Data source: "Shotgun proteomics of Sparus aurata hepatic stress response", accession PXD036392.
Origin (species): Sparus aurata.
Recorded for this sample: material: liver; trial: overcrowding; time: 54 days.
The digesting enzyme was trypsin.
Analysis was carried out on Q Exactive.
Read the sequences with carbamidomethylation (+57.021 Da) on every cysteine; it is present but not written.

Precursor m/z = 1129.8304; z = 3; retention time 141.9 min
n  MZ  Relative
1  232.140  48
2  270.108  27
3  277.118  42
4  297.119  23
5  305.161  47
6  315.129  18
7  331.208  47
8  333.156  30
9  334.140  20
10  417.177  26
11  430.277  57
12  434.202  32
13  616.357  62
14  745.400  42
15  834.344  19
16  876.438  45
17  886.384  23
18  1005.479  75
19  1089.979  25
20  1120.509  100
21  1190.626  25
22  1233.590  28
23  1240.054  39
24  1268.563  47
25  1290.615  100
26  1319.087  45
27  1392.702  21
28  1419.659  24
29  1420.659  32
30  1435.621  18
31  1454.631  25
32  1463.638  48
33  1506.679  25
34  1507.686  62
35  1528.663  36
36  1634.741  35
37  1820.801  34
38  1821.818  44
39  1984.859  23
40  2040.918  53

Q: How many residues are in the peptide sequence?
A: Peptide length = 33 residues.

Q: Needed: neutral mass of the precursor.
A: The value is 3386.469 Da, the product of (m/z − 1.00728) and 3.

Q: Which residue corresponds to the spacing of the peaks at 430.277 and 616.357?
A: A gap of 186.080 fits tryptophan (W), residue mass 186.079.

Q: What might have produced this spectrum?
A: GGAFEGTMTGPFGHGYGEGASEGIDEMEWVVGR
Match probability: 0.99
Lower-ranked matches: none found

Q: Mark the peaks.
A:
y2: 232.14
internal-FE: 277.12
a4: 305.16
internal-GEGA: 315.13
y3: 331.21
b4: 333.16
internal-FEG: 334.14
y4: 430.28
y5: 616.36
y6: 745.40
b9-18: 834.34
y7: 876.44
y8: 1005.48
y9: 1120.51
y10: 1233.59
y23^2: 1240.05
y24^2: 1268.56
y11: 1290.62
y25^2: 1319.09
y12: 1419.66
y12 iso1: 1420.66
y28-18^2: 1454.63
y28^2: 1463.64
y13: 1506.68
y15: 1634.74
y17: 1820.80
y17 iso1: 1821.82

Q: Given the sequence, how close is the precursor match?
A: Compared with the calculated m/z (1129.8276), the error amounts to +2.5 ppm.